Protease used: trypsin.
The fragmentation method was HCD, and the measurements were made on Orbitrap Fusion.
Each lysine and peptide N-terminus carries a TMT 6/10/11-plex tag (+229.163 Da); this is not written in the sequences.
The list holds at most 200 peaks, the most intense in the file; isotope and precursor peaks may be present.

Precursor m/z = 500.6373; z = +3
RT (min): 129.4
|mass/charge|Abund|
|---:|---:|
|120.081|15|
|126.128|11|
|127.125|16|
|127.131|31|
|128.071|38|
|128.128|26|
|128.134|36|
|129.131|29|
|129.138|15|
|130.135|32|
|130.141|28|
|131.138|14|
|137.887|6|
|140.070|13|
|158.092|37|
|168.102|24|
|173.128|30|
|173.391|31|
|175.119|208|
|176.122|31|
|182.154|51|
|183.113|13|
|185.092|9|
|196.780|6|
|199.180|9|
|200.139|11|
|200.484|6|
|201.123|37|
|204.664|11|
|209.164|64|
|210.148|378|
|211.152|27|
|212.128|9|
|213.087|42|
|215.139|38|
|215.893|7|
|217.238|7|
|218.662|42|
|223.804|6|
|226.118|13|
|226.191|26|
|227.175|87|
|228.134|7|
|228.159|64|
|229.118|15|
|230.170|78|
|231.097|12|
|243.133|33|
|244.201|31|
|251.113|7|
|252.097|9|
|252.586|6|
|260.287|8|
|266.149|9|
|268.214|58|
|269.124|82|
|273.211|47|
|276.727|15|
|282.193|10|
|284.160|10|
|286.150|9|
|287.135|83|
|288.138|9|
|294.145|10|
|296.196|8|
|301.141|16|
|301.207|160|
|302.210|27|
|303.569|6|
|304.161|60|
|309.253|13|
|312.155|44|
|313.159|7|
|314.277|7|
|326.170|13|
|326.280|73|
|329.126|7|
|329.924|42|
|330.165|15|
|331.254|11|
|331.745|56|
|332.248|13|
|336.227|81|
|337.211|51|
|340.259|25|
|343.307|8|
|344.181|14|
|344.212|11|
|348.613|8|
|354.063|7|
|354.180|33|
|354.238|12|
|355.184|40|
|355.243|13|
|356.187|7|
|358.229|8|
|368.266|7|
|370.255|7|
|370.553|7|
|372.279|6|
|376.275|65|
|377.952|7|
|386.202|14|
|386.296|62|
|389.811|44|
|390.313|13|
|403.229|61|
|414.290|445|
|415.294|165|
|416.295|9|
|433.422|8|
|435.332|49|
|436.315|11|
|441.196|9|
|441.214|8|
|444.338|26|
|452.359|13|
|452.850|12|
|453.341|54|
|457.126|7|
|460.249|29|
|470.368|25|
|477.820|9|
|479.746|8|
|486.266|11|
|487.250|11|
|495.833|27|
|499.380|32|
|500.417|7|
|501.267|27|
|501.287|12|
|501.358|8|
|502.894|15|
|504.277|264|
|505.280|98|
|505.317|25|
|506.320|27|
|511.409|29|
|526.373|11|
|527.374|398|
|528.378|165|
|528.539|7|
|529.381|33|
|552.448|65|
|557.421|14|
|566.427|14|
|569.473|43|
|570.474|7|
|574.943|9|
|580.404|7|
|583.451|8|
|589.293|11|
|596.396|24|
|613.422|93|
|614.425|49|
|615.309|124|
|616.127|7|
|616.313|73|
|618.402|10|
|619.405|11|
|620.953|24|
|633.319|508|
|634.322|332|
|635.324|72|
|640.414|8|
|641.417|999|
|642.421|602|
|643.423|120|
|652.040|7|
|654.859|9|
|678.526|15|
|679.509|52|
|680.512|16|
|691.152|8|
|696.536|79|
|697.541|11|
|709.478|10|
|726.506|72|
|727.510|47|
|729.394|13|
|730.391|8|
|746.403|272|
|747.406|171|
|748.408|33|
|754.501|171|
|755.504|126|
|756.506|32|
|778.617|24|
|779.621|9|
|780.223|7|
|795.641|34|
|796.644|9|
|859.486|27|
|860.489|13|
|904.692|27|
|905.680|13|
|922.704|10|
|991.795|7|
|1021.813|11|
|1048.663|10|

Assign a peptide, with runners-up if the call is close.
ALLNIIETVER
Estimated confidence: confident, 99%

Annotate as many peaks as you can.
y1 +R 175.119, y2 +E 304.161, y3 +V 403.229, y4 +T 504.277, y5 +E 633.319, y6 +I 746.403, y7 +I 859.486, b1 +A 301.207, b2 +L 414.290, b3 +L 527.374, b4 +N 641.417, b5 +I 754.501, y1-17 158.092, y2-18 286.150, y2-17 287.135, y3-17 386.202, y4-18 486.266, y4-17 487.250, y5-18 615.309, a1 273.211, a2 386.296, a4 613.422, a5 726.506, internal TV-28 173.128, internal TV-18 183.113, internal LL-28 199.180, internal LN-28 200.139, internal TV 201.123, internal ET-18 213.087, internal IE-28 215.139, internal LL 227.175, internal LN 228.134, internal VE 229.118, internal ET 231.097, internal IE 243.133, internal ETV-18 312.155, internal IET-18 326.170, internal ETV 330.165, internal IET 344.181, whole tag 230.170, tag reporter 126.128, tag reporter 127.125, tag reporter 127.131, tag reporter 128.128, tag reporter 128.134, tag reporter 129.131, tag reporter 129.138, tag reporter 130.135, tag reporter 130.141, tag reporter 131.138, y1 iso1 176.122, y2-17 iso1 288.138, b1 iso1 302.210, internal ETV-18 iso1 313.159, b2 iso1 415.294, b2 iso2 416.295, y4 iso1 505.280, b3 iso1 528.378, b3 iso2 529.381, a4 iso1 614.425, y5-18 iso1 616.313, y5 iso1 634.322, y5 iso2 635.324, b4 iso1 642.421, b4 iso2 643.423, a5 iso1 727.510, y6 iso1 747.406, y6 iso2 748.408, b5 iso1 755.504, b5 iso2 756.506, y7 iso1 860.489

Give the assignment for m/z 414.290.
What appears at m/z 414.290 is b2, namely the first 2 residues (AL), charge 1+.

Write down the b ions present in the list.
b1, b2, b3, b4 and b5.